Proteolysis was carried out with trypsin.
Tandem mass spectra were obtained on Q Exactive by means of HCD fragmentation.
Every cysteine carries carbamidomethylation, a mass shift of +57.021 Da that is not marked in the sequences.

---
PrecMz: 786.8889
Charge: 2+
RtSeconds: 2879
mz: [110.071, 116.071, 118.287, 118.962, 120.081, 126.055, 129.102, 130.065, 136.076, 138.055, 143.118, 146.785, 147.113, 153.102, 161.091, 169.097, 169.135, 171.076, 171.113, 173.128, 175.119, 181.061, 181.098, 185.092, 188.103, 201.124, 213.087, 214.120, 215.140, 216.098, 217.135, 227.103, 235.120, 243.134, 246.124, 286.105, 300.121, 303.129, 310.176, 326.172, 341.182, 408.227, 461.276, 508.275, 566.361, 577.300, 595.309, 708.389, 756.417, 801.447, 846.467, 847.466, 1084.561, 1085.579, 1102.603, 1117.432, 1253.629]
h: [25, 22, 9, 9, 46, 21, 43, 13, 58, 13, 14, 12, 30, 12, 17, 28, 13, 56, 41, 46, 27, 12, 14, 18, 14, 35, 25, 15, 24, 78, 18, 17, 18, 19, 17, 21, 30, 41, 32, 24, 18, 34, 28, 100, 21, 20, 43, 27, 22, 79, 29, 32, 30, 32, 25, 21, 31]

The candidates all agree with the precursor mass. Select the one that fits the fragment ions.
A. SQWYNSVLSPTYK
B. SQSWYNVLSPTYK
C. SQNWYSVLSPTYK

Answer: B

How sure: confident, 99%
Marked peaks: y(1)-H2O at 129.102; Imm-Y at 136.076; y(1) at 147.113; a(2) at 188.103; b(2) at 216.098; b(3)-NH3 at 286.105; b(3) at 303.129; y(2) at 310.176; y(4) at 508.275; y(5)-H2O at 577.300; y(5) at 595.309; y(6) at 708.389; y(9) at 1084.561; y(10)-NH3 at 1253.629